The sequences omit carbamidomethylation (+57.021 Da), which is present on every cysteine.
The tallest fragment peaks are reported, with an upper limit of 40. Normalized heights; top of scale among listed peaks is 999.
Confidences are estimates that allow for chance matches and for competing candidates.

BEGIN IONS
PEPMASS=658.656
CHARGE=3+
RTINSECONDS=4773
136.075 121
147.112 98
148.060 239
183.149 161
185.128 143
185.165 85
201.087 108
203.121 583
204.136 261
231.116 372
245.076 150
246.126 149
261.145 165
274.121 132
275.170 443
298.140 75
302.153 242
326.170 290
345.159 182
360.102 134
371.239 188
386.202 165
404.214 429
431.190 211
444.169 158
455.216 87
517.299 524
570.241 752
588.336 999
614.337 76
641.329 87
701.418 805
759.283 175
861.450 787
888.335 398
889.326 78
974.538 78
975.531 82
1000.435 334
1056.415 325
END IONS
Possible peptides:
  MVAEPLDEDLCLAIEAGK	very high
Modified residues: only the fixed ones
Chemical formula: C84H140N20O30S2
Monoisotopic mass: 1972.9486 Da
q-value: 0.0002
Protein match: Elongation factor 2 (SMACR_00852, A0A8S9A7J5)
Organism: Sordaria macrospora
Precursor neutral mass: 1972.946 Da
Specificity: one end was not made by the enzyme
Marked peaks: y1 +K 147.112, y2 +G 204.136, y3 +A 275.170, y4 +E 404.214, y5 +I 517.299, y6 +A 588.336, y7 +L 701.418, y8 +C 861.450, y9 +L 974.538, b2 +MV 231.116, b3 +A 302.153, b4 +E 431.190, b6 +PL 641.329, b9 +DED 1000.435, y4-18 386.202, a2 203.121, int(LA) 185.128, int(AE) 201.087, int(DE) 245.076, int(LC-28) 246.126, int(LC) 274.121, int(AEP) 298.140, int(PLD) 326.170, int(CLA) 345.159, int(DED) 360.102, int(EPLD) 455.216, int(PLDED) 570.241

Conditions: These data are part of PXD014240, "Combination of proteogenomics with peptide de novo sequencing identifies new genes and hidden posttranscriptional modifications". The sample comes from Sordaria macrospora. Sample details: strain: R19027 (wild type); genotype: wild type; genome: PRJNA391581; material: mycelium; time: 7 days; medium: BMM liquid medium; method: trypsin digestion, pH 8. The digest was prepared with trypsin.